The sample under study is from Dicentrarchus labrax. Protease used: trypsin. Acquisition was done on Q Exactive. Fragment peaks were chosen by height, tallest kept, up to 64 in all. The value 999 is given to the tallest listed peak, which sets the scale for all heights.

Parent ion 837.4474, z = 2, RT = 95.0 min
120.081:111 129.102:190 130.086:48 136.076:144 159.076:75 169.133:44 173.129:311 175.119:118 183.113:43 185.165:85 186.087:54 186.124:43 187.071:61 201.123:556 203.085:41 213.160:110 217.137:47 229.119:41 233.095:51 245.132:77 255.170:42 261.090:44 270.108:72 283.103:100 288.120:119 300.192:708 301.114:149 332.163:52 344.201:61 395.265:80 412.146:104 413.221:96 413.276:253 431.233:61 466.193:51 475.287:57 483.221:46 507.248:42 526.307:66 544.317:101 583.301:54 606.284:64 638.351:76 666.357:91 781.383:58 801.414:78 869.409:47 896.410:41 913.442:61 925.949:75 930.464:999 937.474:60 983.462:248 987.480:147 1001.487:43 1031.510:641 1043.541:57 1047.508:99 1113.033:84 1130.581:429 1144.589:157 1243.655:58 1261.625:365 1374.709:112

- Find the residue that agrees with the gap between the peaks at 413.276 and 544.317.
  They sit 131.041 apart, and that matches methionine (M) (residue mass 131.040).

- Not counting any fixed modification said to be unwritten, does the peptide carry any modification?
  No, none to report.

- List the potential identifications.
  SIVIMVTPNISEQSR
Probability: 99%

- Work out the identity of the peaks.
  175.12 (y1), 606.28 (y5), 930.46 (y8), 1031.51 (y9), 1130.58 (y10), 1261.63 (y11), 1374.71 (y12), 201.12 (b2), 300.19 (b3), 413.28 (b4), 544.32 (b5), 913.44 (y8-NH3), 183.11 (b2-H2O), 395.27 (b4-H2O), 526.31 (b5-H2O), 173.13 (a2), 185.17 (internal IV-CO), 213.16 (internal IV), 217.14 (internal IM-CO), 245.13 (internal IM), 332.16 (internal MVT), 344.20 (internal VIM)

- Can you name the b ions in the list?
  b2, b3, b4 and b5.